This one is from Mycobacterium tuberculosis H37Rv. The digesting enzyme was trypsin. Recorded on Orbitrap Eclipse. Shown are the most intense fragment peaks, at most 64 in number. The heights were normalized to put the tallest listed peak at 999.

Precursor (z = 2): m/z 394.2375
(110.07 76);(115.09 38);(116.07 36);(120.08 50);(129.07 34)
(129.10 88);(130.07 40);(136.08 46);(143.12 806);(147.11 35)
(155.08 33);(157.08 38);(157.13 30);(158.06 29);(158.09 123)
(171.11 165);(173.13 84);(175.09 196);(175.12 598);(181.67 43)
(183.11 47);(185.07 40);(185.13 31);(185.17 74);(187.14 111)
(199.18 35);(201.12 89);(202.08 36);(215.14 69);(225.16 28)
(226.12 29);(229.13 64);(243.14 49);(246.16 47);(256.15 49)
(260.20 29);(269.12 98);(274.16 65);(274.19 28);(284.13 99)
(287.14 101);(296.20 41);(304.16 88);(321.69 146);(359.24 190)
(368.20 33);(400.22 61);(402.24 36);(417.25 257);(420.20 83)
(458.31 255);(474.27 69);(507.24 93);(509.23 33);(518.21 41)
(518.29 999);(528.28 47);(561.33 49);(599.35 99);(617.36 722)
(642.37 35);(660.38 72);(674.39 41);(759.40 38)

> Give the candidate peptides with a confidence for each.
GLVTLER 0.99

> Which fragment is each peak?
518.29 -> y4, 143.12 -> a2, 617.36 -> y5, 175.12 -> y1, 417.25 -> y3, 171.11 -> b2, 158.09 -> y1-NH3, 187.14 -> internal-TL-CO, 287.14 -> y2-NH3, 599.35 -> y5-H2O, 201.12 -> internal-VT, 304.16 -> y2, 173.13 -> internal-VT-CO, 215.14 -> internal-TL, 400.22 -> y3-NH3, 243.14 -> internal-LE, 183.11 -> internal-VT-H2O